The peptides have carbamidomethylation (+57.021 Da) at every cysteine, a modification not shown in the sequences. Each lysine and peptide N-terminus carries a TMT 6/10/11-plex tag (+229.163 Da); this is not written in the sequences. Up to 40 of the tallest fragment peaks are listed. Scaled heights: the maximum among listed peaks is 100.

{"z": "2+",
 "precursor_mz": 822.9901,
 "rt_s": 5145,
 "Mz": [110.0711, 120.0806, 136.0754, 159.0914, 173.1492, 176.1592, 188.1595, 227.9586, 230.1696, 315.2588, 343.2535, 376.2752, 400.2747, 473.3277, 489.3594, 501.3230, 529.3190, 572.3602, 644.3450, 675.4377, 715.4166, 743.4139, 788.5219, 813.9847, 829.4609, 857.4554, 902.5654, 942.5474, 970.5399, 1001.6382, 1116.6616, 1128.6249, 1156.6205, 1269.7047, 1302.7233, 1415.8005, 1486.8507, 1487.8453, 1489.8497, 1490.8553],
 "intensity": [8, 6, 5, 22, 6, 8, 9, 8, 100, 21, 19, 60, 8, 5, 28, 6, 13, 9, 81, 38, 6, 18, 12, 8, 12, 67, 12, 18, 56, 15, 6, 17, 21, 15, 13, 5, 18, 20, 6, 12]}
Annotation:
376.2752  y1
489.3594  y2
675.4377  y3
788.5219  y4
902.5654  y5
1001.6382  y6
501.3230  y6^2
1116.6616  y7
1302.7233  y9
343.2535  b1
400.2747  b2
529.3190  b3
644.3450  b4
743.4139  b5
857.4554  b6
970.5399  b7
1156.6205  b8
1269.7047  b9
315.2588  a1
715.4166  a5
829.4609  a6
942.5474  a7
1128.6249  a8
813.9847  precursor-18^2
159.0914  imm. W
230.1696  cleaved tag
Best hit: LGEDVNLWIK
Confidence: 0.99
Alternative assignments: none found
Formula: C71[13C]8H127N15[15N]2O20
Explained intensity: 85%
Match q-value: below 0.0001
Protein match: Dynein heavy chain, cytoplasmic (Dhc64C, P37276)
Observed mass: 1643.966 Da
Residues the ladder does not order: none

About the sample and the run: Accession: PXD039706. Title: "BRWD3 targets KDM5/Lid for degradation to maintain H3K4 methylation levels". The sample was prepared from Drosophila melanogaster. Experimental condition: material: embryos; time: 18-24 h after egg laying; extract: anti-HA immunoprecipitation; mixed conditions: BRWD3-HA IP and Oregon-R control IP, 3 replicates each. Enzyme used for proteolysis: trypsin. Tandem mass spectra were obtained on Orbitrap Fusion by means of HCD fragmentation.